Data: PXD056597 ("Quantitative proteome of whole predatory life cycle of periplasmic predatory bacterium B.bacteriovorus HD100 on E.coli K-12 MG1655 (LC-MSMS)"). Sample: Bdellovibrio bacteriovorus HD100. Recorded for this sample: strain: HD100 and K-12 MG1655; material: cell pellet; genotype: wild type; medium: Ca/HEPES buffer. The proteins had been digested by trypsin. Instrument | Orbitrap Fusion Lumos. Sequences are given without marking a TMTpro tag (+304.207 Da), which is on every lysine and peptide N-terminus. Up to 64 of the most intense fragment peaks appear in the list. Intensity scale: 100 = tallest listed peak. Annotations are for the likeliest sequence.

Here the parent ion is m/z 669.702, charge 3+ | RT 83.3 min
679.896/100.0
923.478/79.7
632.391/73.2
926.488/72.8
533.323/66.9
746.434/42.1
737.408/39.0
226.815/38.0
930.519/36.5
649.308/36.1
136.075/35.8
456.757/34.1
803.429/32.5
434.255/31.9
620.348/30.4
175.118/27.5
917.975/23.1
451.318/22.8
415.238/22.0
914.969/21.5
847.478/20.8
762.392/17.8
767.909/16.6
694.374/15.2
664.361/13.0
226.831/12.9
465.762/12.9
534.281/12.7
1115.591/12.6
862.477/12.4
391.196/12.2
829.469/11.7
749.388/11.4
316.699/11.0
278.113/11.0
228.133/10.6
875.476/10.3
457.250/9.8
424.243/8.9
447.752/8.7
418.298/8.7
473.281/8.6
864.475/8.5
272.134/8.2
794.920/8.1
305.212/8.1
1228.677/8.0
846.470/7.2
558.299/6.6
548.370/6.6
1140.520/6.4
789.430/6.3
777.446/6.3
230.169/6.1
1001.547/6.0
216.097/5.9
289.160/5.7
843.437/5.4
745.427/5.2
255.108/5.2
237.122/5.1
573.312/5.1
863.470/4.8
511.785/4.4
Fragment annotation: 679.90 (y_11(2+)), 737.41 (y_12(2+)), 649.31 (b_3), 803.43 (b_11(2+)), 620.35 (y_5), 175.12 (y_1), 847.48 (a_5), 762.39 (b_4), 767.91 (b_10(2+)), 694.37 (b_9(2+)), 534.28 (b_2), 1115.59 (y_9-17), 862.48 (y_7), 749.39 (y_6), 875.48 (b_5), 473.28 (y_4), 272.13 (y_2-17), 794.92 (y_13(2+)), 305.21 (cleaved tag), 1228.68 (y_10-17), 558.30 (y_9-17(2+)), 1001.55 (y_8-17), 289.16 (y_2), 573.31 (b_7(2+))
Suggested sequence: NDDLLNRLEFAINR
Certainty: secure, 99%
Alternatives: none found
Molecular formula: C81[13C]7H144N24[15N]2O27
Calculated mass: 2006.0870 Da
Intensity explained: 36%
Cleavages seen: 12 of 13
From protein: Exodeoxyribonuclease 7 large subunit (xseA, Q6MR97)
Residues: 342-355
Organism: Bdellovibrio bacteriovorus
Neutral mass: 2006.084 Da